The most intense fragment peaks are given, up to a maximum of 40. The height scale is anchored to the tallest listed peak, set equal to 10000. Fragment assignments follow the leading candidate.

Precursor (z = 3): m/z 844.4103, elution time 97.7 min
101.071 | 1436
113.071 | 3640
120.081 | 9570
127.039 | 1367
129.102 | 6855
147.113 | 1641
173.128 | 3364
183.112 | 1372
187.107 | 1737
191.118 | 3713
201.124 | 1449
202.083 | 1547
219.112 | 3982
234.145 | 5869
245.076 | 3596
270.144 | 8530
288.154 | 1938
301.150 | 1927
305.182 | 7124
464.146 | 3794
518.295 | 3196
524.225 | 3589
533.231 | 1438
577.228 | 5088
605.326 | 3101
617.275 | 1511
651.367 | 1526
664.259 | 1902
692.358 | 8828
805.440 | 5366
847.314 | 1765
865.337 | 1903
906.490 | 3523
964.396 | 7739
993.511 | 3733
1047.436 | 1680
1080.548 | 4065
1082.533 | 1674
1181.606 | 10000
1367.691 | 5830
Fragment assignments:
147.113: y1+
234.145: y2+
305.182: y3+
518.295: y5+
605.326: y6+
692.358: y7+
805.440: y8+
906.490: y9+
993.511: y10+
1080.548: y11+
1181.606: y12+
1367.691: y14+
464.146: b4+
577.228: b5+
664.259: b6+
865.337: b8+
964.396: b9+
129.102: y1-H2O+
288.154: y3-NH3+
1047.436: b10-H2O+
173.128: internal LS-CO
183.112: internal LS-H2O
187.107: internal VS
201.124: internal LS
202.083: internal SN
301.150: internal SNV
Top candidate: [+57.0215]-M[+15.9949]SGDLSSNVTVSVTSSTISSNVASK
Reliability: uncertain, 60%
Competing matches: M[+15.9949]SGD[+57.0215]LSSNVTVSVTSSTISSNVASK (outside chance, 5%)
The peaks do not settle the modification site.
Observed mass: 2530.209 Da

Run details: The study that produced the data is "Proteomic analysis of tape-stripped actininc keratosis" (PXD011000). Sample species: Homo sapiens. The study evaluates tape stripping of the stratum corneum as a non-invasive way to profile the skin proteome in actinic keratosis. Tape strips from lesional and normal skin of five patients were analysed by label-free LC-MS/MS, each in two technical replicate injections. Sample details: material: skin stratum corneum (tape strip); clinical group: normal skin. Digestion enzyme: trypsin. Mass spectrometer: Q Exactive. Fragmentation method: HCD.